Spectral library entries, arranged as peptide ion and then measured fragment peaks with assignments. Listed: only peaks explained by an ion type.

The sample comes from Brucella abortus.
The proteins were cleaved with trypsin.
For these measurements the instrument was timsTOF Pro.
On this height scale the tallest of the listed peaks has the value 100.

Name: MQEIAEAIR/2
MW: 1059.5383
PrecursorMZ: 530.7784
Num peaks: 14
243.082 8 b2-NH3
260.108 19 b2
359.234 16 y3
372.127 15 b3-NH3
385.206 9 int. IAEA
389.151 46 b3
456.260 21 y8-H2O++
488.290 9 y4
522.264 19 parent-NH3++
559.321 47 y5
672.406 46 y6
783.436 9 y7-H2O
801.449 100 y7
929.501 22 y8
Est. probability: 99%

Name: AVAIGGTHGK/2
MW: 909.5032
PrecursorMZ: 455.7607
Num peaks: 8
341.192 32 y3
353.159 8 int. GGTH
442.247 6 y4
538.274 7 y6-H2O
556.285 100 y6
669.369 57 y7
722.393 9 y8-H2O
740.403 83 y8
Est. probability: 99%

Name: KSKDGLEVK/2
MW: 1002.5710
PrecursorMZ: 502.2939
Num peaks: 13
344.227 5 b3
438.251 5 y8++
545.333 7 y5
629.363 7 b6
660.358 17 y6
730.413 6 a7
758.398 4 b7
788.454 10 y7
829.484 3 a8
840.453 4 b8-NH3
857.475 7 b8
875.484 6 y8
1003.576 100 parent
Est. probability: 99%

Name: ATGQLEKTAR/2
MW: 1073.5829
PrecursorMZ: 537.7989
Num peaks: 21
229.131 3 y2-NH3
347.200 5 y3
358.177 3 b4
442.751 6 y8-H2O++
451.761 7 y8++
458.270 5 y4-NH3
471.258 8 b5
475.301 12 y4
493.271 10 y9-H2O++
502.286 18 y9++
528.791 17 parent-H2O++
587.305 3 y5-NH3
604.341 65 y5
700.407 3 y6-NH3
717.426 42 y6
827.467 16 y7-H2O
845.482 4 y7
883.463 3 b9-NH3
885.493 2 y8-NH3
902.504 31 y8
1074.590 100 parent
Est. probability: 99%